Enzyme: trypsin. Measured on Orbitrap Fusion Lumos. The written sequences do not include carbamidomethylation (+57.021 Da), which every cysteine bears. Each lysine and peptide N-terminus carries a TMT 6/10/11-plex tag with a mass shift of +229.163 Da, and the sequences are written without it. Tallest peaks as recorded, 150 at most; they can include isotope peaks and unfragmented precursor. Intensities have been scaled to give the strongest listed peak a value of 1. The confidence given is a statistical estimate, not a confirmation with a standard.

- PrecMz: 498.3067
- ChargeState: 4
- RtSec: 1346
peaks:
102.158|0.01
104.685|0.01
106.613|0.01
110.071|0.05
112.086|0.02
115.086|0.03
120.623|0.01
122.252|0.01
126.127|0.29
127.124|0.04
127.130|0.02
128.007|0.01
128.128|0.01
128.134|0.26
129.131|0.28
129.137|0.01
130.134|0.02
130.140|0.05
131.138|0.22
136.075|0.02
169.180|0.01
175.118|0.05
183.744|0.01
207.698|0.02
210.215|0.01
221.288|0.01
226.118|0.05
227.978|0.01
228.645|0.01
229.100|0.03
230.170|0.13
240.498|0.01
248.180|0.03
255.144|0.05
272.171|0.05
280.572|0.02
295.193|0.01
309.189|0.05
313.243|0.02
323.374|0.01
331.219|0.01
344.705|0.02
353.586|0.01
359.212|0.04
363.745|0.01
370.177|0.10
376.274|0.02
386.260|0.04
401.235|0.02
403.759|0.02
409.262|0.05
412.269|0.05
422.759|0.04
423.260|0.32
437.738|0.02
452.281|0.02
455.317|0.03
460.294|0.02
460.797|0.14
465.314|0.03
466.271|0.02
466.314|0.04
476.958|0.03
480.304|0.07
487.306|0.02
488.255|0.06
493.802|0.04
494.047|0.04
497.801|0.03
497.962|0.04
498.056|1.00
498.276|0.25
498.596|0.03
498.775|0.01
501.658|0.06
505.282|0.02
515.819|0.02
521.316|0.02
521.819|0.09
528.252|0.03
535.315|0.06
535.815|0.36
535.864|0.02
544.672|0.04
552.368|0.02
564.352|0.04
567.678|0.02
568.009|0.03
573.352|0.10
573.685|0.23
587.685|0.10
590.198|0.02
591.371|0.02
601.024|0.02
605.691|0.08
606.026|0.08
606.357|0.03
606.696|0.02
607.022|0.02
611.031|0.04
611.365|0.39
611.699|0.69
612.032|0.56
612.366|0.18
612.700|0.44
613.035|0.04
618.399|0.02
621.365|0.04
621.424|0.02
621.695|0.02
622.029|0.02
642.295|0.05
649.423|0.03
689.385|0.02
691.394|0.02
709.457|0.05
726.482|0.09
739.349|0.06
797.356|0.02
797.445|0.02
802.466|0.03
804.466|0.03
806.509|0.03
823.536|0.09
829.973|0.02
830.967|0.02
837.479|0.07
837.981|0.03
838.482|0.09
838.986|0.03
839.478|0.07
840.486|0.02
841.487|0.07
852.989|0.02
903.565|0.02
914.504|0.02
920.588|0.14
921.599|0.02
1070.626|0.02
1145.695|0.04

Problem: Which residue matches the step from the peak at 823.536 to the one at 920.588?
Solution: The distance between the peaks is 97.052, which fits the residue mass of proline (P), 97.053.

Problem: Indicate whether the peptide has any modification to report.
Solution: No reportable modification.

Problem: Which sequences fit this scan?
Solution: EEKPQPPPKPR
Assignment confidence: very strong, 99%

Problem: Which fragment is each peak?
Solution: 112.086 -> imm(R-NH3) | 126.127 -> reporter | 127.124 -> reporter | 127.130 -> reporter | 128.128 -> reporter | 128.134 -> reporter | 129.131 -> reporter | 129.137 -> reporter | 130.134 -> reporter | 130.140 -> reporter | 131.138 -> reporter | 175.118 -> y1 | 230.170 -> intact tag | 255.144 -> y2-NH3 | 272.171 -> y2 | 331.219 -> a1 | 359.212 -> b1 | 363.745 -> y4^2 | 403.759 -> y5-NH3^2 | 412.269 -> y5^2 | 423.260 -> b3^2 | 452.281 -> y6-NH3^2 | 460.797 -> y6^2 | 488.255 -> b2 | 493.802 -> parent-H2O^4 | 494.047 -> parent-NH3^4 | 501.658 -> y9^3 | 535.815 -> b5^2 | 544.672 -> y10^3 | 552.368 -> PPK internal | 573.352 -> y8^2 | 573.685 -> b9^3 | 649.423 -> PPPK internal | 709.457 -> y4-NH3 | 726.482 -> y4 | 806.509 -> y5-NH3 | 823.536 -> y5 | 903.565 -> y6-NH3 | 920.588 -> y6 | 921.599 -> y6+i | 1070.626 -> b5 | 1145.695 -> y8